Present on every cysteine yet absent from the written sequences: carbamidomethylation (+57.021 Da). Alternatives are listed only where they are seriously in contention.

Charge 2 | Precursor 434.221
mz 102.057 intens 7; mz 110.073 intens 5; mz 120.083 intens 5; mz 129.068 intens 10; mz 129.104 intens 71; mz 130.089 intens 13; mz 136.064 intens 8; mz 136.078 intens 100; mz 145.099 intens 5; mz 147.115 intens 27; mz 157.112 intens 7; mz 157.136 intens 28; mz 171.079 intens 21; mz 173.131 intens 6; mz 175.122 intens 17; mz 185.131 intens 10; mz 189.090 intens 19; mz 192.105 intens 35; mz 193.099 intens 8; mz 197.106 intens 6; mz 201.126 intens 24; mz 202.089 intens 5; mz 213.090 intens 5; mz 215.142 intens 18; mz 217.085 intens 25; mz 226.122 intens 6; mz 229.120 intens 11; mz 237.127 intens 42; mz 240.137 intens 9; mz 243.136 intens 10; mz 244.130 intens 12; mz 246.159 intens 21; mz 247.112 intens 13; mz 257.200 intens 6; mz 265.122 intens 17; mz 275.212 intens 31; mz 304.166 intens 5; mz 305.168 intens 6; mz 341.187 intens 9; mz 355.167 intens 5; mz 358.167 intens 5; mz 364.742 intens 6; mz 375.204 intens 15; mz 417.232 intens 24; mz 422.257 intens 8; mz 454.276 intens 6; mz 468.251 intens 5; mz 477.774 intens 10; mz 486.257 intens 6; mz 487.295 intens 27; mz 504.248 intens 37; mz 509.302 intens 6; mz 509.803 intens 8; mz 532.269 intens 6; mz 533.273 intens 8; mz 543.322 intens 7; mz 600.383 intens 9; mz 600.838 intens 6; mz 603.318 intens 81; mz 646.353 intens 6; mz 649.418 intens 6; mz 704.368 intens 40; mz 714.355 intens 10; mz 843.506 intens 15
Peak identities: {"immonium E": 102.057, "immonium Y": 136.078, "y1-18": 157.112, "y1": 175.122, "a2": 237.127, "y2": 246.159, "b2-18": 247.112, "b2": 265.122, "internal VEE": 358.167, "y3": 375.204, "y4": 504.248, "y5": 603.318, "y6": 704.368}
Rank 1: YTVEEAR
Conf.: almost certain, 99%
Modified residues: none
Formula: C37H58N10O14
Monoisotopic mass: 866.4134 Da
Explained intensity: 38%
Bond coverage: 6 of 6
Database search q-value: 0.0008

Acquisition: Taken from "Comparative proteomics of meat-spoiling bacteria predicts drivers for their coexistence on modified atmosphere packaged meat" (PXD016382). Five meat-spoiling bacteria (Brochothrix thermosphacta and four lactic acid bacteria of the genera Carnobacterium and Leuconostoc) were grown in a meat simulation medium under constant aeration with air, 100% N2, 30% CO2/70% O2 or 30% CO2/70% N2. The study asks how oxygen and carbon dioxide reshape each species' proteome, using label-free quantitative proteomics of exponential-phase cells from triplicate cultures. Digestion was done with trypsin. Run on Q Exactive HF-X, fragmented with HCD.